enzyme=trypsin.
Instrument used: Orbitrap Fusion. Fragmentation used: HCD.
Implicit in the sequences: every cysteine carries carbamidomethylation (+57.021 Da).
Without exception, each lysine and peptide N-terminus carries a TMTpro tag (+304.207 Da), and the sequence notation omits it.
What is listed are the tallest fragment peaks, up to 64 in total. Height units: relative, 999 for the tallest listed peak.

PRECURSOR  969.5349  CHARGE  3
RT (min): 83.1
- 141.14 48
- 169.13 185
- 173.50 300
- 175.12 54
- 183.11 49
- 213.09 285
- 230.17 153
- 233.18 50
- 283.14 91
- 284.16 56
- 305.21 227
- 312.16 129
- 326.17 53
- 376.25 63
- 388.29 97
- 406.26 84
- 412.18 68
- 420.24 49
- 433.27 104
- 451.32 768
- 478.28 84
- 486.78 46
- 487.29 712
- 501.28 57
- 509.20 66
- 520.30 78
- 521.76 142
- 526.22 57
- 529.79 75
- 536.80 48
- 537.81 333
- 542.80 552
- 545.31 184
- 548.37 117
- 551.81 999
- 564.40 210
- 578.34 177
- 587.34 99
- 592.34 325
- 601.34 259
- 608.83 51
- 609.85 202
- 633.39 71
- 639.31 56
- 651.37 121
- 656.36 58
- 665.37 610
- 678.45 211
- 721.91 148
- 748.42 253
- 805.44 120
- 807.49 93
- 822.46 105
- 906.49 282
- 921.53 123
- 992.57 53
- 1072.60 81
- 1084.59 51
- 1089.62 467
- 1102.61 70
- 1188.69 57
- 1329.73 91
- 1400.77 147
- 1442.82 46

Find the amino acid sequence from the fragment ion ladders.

The precursor has m/z 969.5349 and charge 3+, which gives a neutral mass of 2905.583 Da.

y ions, from the C-terminus, starting at water plus a proton (19.018):
y1 451.32: +432.30 = K(+304.21)
y2 564.40: +113.08 = L/I
y3 678.45: +114.05 = N
y4 807.49: +129.04 = E
y5 921.53: +114.04 = N
y6 992.57: +71.04 = A
y7 1089.62: +97.05 = P
y8 1188.69: +99.07 = V
y10 1400.77: +212.08 = a gap, perhaps D + P
Gap between the last y ion and the whole peptide (MH+): 1505.82 = a gap of unknown composition

b ions read from the N-terminal end; the starting point is a proton (1.007):
b1 406.26: +405.25 = T with the terminal +304.21
b2 520.30: +114.04 = N
b3 633.39: +113.09 = L/I
b4 748.42: +115.03 = D
b5 805.44: +57.02 = G

The complement of y 1400.77 lies 701.39 from b 805.44: a gap of unknown composition

From these steps alone: TNLDG[701.39 Da][212.08 Da]VPANENLK. Leu and Ile weigh the same, so both are written L.

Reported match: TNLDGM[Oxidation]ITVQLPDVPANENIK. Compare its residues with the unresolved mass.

- M[Oxidation]ITVQL: calculated 701.378, observed 701.39
- PD: calculated 212.080, observed 212.08
Whole peptide: calculated 2905.572 Da, measured 2905.583.

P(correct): 0.99
Ions assigned: 451.32 (y1 +K) | 564.40 (y2 +I) | 678.45 (y3 +N) | 807.49 (y4 +E) | 921.53 (y5 +N) | 992.57 (y6 +A) | 1089.62 (y7 +P) | 545.31 (y7(2+)) | 1188.69 (y8 +V) | 1400.77 (y10 +PD) | 406.26 (b1 +T) | 520.30 (b2 +N) | 633.39 (b3 +L) | 748.42 (b4 +D) | 805.44 (b5 +G) | 1072.60 (y7-17) | 536.80 (y7-17(2+)) | 1102.61 (b8-64) | 1329.73 (b10-64) | 1442.82 (b11-64) | 283.14 (int. PAN) | 312.16 (int. PDV) | 326.17 (int. LPD) | 412.18 (int. PANE) | 526.22 (int. PANEN) | 639.31 (int. PANENI) | 305.21 (tag ion)